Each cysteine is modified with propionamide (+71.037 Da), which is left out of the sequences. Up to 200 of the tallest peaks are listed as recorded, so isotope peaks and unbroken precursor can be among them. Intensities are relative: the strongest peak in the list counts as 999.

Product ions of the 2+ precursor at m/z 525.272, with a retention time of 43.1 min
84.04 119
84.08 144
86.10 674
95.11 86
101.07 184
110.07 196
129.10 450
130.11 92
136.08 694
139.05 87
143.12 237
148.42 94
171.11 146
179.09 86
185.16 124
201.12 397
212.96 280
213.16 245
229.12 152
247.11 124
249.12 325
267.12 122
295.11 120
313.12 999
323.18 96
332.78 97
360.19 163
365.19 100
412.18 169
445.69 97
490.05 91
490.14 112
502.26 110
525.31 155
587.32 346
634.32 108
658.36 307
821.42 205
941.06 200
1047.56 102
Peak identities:
imm(Y)	136.08
imm(L/I)	86.10
a2+	201.12
y5+	587.32
y6+	658.36
y7+	821.42
imm(Q)	101.07
b2+	229.12
imm(Q-NH3)	84.04
Proposed peptide: DLYAGLNQR (90%)
Modified residues: none; Chemical formula: C45H72N14O15; Calculated monoisotopic mass: 1048.5302 Da; Intensity explained: 36%; Bond coverage: 3 of 8; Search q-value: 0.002; From protein: T-cell surface glycoprotein CD3 epsilon chain (CD3E, Q28073); Observed mass: 1048.529 Da; Order not fixed by the main ion series: D1-L2, G5-R9

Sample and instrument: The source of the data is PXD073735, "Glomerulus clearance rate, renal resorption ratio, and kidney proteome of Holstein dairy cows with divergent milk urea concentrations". Source organism: Bos taurus. Cleaved with trypsin. Instrument for these spectra: Q Exactive HF.